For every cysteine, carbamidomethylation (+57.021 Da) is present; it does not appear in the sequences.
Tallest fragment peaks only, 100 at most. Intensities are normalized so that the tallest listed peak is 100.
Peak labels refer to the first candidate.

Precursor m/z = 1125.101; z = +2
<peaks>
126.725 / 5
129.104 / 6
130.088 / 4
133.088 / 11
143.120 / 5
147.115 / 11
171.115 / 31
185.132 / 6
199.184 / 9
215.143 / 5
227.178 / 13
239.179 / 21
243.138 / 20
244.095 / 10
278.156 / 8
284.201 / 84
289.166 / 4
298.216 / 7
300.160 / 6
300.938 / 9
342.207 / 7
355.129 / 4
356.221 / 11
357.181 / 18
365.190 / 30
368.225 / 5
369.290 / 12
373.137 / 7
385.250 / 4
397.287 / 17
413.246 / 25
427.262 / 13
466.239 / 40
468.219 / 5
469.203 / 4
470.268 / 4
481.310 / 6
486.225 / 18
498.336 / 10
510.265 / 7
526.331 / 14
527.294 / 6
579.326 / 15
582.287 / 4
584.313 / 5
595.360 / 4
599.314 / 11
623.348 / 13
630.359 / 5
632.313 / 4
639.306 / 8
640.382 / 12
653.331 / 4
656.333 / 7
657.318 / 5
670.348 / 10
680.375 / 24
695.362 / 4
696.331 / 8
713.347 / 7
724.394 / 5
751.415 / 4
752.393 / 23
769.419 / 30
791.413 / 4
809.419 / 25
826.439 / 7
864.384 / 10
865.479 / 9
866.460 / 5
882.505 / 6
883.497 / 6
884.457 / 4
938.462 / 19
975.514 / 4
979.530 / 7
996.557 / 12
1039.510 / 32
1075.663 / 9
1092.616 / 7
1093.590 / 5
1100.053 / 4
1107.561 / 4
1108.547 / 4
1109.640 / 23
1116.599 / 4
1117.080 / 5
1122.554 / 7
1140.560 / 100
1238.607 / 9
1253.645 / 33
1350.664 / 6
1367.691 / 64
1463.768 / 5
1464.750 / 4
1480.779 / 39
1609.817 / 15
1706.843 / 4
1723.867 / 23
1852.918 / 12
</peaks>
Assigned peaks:
- 1140.56: y10
- 284.20: b3
- 1367.69: y12
- 466.24: y4
- 1480.78: y13
- 1253.65: y11
- 1039.51: y9
- 171.12: b2
- 769.42: b7
- 365.19: y3
- 809.42: y7
- 680.38: y6
- 1109.64: b10
- 1723.87: y15
- 752.39: b7-NH3
- 243.14: int. LE
- 938.46: y8
- 486.23: int. LENE
- 357.18: int. LEN
- 397.29: b4
- 579.33: y5
- 1609.82: y14
- 526.33: b5
- 427.26: int. AILE
- 227.18: int. IL
- 623.35: b6-NH3
- 1852.92: y16
- 369.29: a4
- 996.56: b9
- 147.12: y1
- 356.22: int. ILE
- 244.10: int. EN
- 498.34: a5
- 199.18: int. IL-CO
- 865.48: b8-NH3
- 278.16: y2
- 979.53: b9-NH3
- 1122.55: y10-H2O
- 298.22: int. AIL
- 1092.62: b10-NH3
- 1350.66: y12-NH3
- 882.51: b8
- 129.10: y1-H2O
- 185.13: int. AI
- 215.14: int. IT
- 143.12: a2
- 130.09: y1-NH3
- 470.27: int. ILEN
- 751.42: b7-H2O
- 1706.84: y15-NH3
- 791.41: y7-H2O
What it could be:
1. VAILENELNITTEETLTSMK (confidence 0.99)
Calculated monoisotopic mass: 2248.1508 Da; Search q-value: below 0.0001; Source protein: Uncharacterized protein (CKN69_12280, A0A2R8A1G8); Residues whose order the peaks leave open: V1-A2

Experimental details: The sample: material: bacterial cells; medium: meat simulation medium; time: exponential growth phase. enzyme=trypsin. Run on Q Exactive HF-X, fragmented with HCD.